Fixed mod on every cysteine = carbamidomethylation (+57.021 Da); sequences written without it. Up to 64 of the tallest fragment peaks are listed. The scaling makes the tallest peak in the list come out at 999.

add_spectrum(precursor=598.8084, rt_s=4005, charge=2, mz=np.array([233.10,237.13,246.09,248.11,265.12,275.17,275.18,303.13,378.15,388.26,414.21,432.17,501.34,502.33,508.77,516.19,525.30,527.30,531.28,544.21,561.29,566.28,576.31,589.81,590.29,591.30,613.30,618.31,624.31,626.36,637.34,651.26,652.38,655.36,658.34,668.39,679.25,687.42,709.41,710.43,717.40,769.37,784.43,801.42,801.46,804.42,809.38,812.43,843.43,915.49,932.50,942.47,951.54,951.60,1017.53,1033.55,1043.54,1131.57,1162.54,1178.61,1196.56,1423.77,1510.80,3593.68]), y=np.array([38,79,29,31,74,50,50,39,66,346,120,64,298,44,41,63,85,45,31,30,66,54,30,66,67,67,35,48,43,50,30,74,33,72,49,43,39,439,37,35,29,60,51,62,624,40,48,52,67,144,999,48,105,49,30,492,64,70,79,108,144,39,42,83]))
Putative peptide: YTMNWLLGAK (confidence 0.99)
Mods: none; Chemical formula: C56H85N13O14S; Calculated mass: 1195.6060 Da; Mass error: -3.1 ppm; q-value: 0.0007; Order taken from the database: G8-K10
Fragment annotation: y3 at 275.17, y4 at 388.26, y5 at 501.34, y6 at 687.42, y7 at 801.46, y8 at 932.50, y9 at 1033.55, b2 at 265.12, y7-NH3 at 784.43, y8-NH3 at 915.49, b3-H2O at 378.15, b5-NH3 at 679.25, a2 at 237.13, parent-H2O²⁺ at 589.81, internal MN at 246.09, internal NWL at 414.21, internal MNW at 432.17

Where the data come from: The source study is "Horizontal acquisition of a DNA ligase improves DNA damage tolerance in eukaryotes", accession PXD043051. The biological material was derived from Adineta vaga. Sample conditions: material: whole animal soluble protein extract. For digestion, trypsin was used. Instrument of acquisition: timsTOF Pro.